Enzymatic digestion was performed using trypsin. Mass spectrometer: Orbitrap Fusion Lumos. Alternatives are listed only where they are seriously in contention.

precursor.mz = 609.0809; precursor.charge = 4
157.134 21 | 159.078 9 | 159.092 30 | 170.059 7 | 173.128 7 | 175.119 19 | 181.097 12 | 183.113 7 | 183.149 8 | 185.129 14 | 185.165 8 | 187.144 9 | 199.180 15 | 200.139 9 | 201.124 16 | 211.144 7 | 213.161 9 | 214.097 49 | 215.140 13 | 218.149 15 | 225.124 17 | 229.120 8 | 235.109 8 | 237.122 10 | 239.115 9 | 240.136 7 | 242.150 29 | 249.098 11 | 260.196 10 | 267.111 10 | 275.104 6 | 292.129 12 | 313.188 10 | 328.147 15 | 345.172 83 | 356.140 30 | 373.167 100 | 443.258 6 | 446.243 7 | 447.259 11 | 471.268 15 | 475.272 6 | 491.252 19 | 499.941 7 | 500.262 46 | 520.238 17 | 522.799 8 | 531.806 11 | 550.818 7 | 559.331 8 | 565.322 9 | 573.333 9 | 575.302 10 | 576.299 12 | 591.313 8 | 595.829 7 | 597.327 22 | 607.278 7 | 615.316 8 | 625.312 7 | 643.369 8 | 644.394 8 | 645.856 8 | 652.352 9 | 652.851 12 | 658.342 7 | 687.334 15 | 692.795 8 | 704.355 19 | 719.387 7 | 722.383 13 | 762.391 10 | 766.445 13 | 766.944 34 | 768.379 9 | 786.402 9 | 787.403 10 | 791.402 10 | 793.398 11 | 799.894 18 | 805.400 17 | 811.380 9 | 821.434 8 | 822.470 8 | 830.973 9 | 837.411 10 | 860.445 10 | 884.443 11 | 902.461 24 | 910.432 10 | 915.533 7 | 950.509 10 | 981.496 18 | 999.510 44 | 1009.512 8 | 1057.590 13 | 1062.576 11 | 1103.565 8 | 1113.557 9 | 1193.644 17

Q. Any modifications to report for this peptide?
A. None.

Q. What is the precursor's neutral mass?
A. 2432.294 Da, i.e. (m/z − 1.00728) × 4.

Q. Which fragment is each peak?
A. y2 (218.149) | y4 (447.259) | y5 (576.299) | y6 (704.355) | y7 (805.400) | y8 (902.461) | y9 (999.510) | y9 2+ (500.262) | b2 (242.150) | b3 (313.188) | b9 (1062.576) | b10 2+ (595.829) | y2-H2O (200.139) | y2-NH3 (201.124) | y6-NH3 (687.334) | y7-H2O (787.403) | y8-H2O (884.443) | y9-H2O (981.496) | y9-H2O 2+ (491.252) | b2-NH3 (225.124) | b11-H2O 2+ (643.369)

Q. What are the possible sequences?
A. LQALIDRHDKLMPPTQETQAK
Reliability: 99%